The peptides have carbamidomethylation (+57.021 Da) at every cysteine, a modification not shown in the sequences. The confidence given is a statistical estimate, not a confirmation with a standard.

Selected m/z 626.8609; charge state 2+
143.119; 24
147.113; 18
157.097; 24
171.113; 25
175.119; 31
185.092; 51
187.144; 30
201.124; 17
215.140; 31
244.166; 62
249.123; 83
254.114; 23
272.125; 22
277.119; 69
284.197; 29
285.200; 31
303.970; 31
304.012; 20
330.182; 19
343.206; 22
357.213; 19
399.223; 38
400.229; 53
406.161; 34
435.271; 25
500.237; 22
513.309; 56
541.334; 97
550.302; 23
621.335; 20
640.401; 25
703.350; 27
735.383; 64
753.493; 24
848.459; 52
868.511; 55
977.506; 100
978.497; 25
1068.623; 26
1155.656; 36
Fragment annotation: y1 +K 147.113, y2 +P 244.166, y5 +PSL 541.334, y6 +V 640.401, y7 +L 753.493, y8 +D 868.511, y10 +SL 1068.623, y11 +S 1155.656, b2 +PS 185.092, b3 +S 272.125, b5 +LD 500.237, b3-18 254.114, a2 157.097
Hits:
* PSSLDLVPSLPK, probability 0.99
Chemical formula: C57H97N13O18 | Bond coverage: 9 of 11 | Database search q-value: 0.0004 | Protein: Synaptopodin (SYNPO, E1BA93) | Position in protein: 836-847 | Protein's organism: Bos taurus | Precursor neutral mass: 1251.707 Da | Order not shown by the fragments: P8-L10

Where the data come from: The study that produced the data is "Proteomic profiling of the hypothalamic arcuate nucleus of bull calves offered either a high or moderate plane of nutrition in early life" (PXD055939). Organism(s): Bos taurus. Sample details: material: hypothalamic arcuate nucleus. Protease for the digest: trypsin. Peptides were fragmented with HCD and the spectra were recorded on Q Exactive HF.